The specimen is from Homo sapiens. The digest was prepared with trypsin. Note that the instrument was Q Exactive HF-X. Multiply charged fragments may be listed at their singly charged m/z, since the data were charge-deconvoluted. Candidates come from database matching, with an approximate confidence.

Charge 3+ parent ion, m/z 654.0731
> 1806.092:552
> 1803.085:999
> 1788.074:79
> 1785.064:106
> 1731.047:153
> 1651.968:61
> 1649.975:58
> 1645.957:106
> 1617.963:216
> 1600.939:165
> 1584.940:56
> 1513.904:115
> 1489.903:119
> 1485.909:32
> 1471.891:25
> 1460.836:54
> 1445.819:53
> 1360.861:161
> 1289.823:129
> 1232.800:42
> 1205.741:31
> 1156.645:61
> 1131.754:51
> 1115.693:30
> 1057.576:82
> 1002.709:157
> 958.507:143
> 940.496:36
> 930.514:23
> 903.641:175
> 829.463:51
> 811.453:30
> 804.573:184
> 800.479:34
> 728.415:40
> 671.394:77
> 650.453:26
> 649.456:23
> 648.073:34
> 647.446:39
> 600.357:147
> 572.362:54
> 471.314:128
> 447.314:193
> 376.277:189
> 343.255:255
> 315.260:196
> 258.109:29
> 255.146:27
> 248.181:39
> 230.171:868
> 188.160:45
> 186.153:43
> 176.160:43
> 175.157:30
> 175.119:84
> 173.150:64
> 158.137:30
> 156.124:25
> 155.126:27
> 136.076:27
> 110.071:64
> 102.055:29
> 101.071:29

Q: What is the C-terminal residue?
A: Lysine, i.e. K.

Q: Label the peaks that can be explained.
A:
376.28  y1 +K(tmt)
447.31  y2 +A
804.57  y3 +K(tmt)
903.64  y4 +V
1002.71  y5 +V
1131.75  y6 +E
1232.80  y7 +T
1289.82  y8 +G
1360.86  y9 +A
1489.90  y10 +E
1617.96  y11 +Q
343.26  b1 +(tmt)-I
471.31  b2 +Q
600.36  b3 +E
671.39  b4 +A
728.42  b5 +G
829.46  b6 +T
958.51  b7 +E
1057.58  b8 +V
1156.65  b9 +V
1513.90  b10 +K(tmt)
1584.94  b11 +A
1471.89  y10-18
1600.94  y11-17
800.48  y11-18^2+
811.45  b6-18
940.50  b7-18
315.26  a1
572.36  a3
930.51  a7
1485.91  a10
648.07  p-18^3+
258.11  int(QE)
101.07  immonium Q
102.06  immonium E
230.17  tag ion

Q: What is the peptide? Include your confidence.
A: (tmt)-IQEAGTEVVK(tmt)AK(tmt)
Probability: 99%

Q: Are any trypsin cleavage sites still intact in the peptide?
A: missed=1; after K10.